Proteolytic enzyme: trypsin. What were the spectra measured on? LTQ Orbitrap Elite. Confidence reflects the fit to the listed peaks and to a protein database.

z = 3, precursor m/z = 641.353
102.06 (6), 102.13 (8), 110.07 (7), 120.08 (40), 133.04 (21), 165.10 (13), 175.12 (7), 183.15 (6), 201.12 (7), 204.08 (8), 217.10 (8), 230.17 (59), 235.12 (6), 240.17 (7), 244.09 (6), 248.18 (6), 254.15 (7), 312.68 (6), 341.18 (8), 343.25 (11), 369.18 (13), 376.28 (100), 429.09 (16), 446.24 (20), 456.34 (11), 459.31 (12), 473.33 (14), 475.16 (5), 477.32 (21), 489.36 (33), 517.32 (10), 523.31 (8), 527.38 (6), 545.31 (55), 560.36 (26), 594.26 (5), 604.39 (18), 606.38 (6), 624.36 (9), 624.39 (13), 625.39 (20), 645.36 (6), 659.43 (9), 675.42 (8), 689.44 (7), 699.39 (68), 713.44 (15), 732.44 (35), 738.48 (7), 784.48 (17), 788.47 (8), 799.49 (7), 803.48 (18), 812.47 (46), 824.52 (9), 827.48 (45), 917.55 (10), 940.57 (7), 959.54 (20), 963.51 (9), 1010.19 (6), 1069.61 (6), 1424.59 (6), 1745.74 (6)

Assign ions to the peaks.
[(376.28, "y1"), (489.36, "y2"), (604.39, "y3"), (675.42, "y4"), (732.44, "y5"), (803.48, "y6"), (963.51, "y7"), (446.24, "b2"), (545.31, "b3"), (699.39, "b5"), (812.47, "b6"), (959.54, "b7"), (624.36, "b4-H2O"), (517.32, "a3"), (784.48, "a6"), (244.09, "int GAD"), (254.15, "int VPG"), (102.06, "E immonium"), (120.08, "F immonium"), (133.04, "C(cam) immonium"), (230.17, "cleaved tag")]

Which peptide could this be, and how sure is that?
[TMT6plex]-SEVPGIFC[Carbamidomethyl]AGADLK[TMT6plex]
ID confidence: almost certain
Lower-ranked matches: none close

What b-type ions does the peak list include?
b2, b3, b5, b6 and b7.

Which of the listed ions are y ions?
y1, y2, y3, y4, y5, y6 and y7.

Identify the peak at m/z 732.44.
The annotation at m/z 732.44 is y5, which stands for the last 5 residues (GADLK), charge 1+.

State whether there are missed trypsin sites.
Missed cleavages: none.